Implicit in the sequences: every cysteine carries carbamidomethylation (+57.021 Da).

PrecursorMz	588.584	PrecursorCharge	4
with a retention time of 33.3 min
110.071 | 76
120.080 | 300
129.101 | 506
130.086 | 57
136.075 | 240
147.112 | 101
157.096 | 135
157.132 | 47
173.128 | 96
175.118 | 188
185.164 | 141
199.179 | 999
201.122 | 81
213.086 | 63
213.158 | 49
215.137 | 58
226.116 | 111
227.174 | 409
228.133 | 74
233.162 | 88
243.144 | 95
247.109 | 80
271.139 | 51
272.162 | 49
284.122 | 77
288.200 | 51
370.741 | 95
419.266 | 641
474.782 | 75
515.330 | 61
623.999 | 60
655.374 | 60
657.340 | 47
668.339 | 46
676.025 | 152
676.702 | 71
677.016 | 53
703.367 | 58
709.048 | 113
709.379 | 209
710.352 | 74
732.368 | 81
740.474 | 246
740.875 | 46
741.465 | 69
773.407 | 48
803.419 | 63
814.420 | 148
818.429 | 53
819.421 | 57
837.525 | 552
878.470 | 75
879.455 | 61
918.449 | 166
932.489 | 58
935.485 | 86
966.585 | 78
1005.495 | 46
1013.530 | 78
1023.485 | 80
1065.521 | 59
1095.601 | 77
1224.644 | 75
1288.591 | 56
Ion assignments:
Imm-F 120.080
int(VG-CO) 129.101
int(VG) 157.096
y1 175.118
int(IV-CO) 185.164
a2 199.179
int(IV) 213.158
b2 227.174
int(NL) 228.133
int(NK) 243.144
int(GVN) 271.139
y2 288.200
y6(2+) 370.741
y7(2+) 419.266
y8-H2O(2+) 474.782
y4 515.330
y15(3+) 623.999
y11-NH3(2+) 668.339
y17(3+) 676.025
y18(3+) 709.048
y18(3+) iso1 709.379
y12-NH3(2+) 732.368
y6 740.474
y12(2+) 740.875
y13(2+) 814.420
y7 837.525
y14(2+) 878.470
y15(2+) 935.485
y17(2+) 1013.530
y9 1095.601
y10 1224.644
Potential peptides:
1) IIVGVNKFQQEEEPPKNLLR: confident, 99%
Modified residues: none
Elemental formula: C106H175N29O31
Explained intensity: 70%
Bond coverage: 13 of 19
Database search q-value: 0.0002
Stretches of unproven order: G4-V5, P15-K16, N17-L18

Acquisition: Sample details: organism: human gut metagenome; material: feces (ex vivo cultured gut microbiota). The digesting enzyme was trypsin. Tandem mass spectra were obtained on Orbitrap Exploris 480 by means of HCD fragmentation.